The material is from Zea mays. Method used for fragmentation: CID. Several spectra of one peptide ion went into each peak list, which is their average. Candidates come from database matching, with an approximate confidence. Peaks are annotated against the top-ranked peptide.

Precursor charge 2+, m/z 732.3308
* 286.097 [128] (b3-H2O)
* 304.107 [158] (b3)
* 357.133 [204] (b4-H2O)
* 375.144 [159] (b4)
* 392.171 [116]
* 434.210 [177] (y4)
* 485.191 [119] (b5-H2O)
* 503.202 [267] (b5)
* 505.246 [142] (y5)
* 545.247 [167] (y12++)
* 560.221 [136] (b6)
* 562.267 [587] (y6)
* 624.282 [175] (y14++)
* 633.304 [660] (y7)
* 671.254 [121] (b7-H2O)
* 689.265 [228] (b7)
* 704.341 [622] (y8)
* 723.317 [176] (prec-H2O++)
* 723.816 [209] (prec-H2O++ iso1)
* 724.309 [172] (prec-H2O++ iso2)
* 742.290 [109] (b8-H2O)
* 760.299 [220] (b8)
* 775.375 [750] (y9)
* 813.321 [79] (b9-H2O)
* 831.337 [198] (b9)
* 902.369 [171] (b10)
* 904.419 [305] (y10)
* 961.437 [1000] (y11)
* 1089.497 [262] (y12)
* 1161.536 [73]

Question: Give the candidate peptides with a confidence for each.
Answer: {"SESAQGEAAAGAMAGR": "99%"}

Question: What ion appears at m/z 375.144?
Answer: The peak at m/z 375.144 is the ion b4, which here means the first 4 residues (SESA), charge 1+.

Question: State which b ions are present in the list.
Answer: b3, b4, b5, b6, b7, b8, b9 and b10.

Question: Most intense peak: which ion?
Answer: Ion: y11. m/z: 961.437. Corresponds to the last 11 residues (GEAAAGAMAGR), charge 1+.

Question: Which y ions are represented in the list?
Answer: y4, y5, y6, y7, y8, y9, y10, y11, y12 and y14.